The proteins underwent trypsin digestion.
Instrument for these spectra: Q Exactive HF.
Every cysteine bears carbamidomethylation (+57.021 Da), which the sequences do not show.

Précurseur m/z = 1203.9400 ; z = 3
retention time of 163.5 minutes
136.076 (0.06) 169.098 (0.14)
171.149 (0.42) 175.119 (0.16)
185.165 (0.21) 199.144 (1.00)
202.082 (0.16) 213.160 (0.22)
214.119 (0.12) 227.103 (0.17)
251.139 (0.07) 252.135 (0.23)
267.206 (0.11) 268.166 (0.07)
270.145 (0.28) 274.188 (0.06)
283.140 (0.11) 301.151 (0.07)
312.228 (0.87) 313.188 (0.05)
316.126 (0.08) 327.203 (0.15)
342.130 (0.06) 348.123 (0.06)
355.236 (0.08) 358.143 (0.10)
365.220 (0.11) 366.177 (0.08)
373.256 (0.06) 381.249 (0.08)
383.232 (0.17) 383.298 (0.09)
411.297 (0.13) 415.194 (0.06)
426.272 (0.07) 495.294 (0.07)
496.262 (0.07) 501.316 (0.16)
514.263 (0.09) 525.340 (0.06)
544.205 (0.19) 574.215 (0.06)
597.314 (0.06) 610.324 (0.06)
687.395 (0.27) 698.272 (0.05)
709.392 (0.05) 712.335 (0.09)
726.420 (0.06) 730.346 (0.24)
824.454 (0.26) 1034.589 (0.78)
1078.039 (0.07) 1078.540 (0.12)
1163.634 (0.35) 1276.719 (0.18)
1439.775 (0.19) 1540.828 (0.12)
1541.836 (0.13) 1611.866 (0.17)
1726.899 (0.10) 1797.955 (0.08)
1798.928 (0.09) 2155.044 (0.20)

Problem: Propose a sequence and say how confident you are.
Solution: VVLVNSNPATIMTDPEMADATYIEPIHWQVVR 0.99

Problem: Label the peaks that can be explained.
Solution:
136.076  immonium Y
169.098  int(PA)
171.149  a2+
175.119  y1+
185.165  int(VL-CO)
199.144  b2+
202.082  int(NS)
213.160  int(VL)
214.119  int(VN)
227.103  int(PE)
252.135  int(PAT-H2O)
270.145  int(PAT)
274.188  y2+
283.140  int(NPA)
301.151  int(VNS)
312.228  b3+
316.126  int(NSN)
327.203  int(LVN)
342.130  int(DPE)
348.123  int(MTD)
358.143  int(PEM)
373.256  y3+
383.232  int(PATI)
411.297  b4+
415.194  int(VNSN)
426.272  int(VLVN)
501.316  y4+
525.340  b5+
544.205  int(PEMAD)
687.395  y5+
709.392  b7-NH3+
726.420  b7+
824.454  y6+
1034.589  y8+
1078.039  y18++
1078.540  y18++ M+1
1163.634  y9+
1276.719  y10+
1439.775  y11+
1540.828  y12+
1541.836  y12+ M+1
1611.866  y13+
1726.899  y14+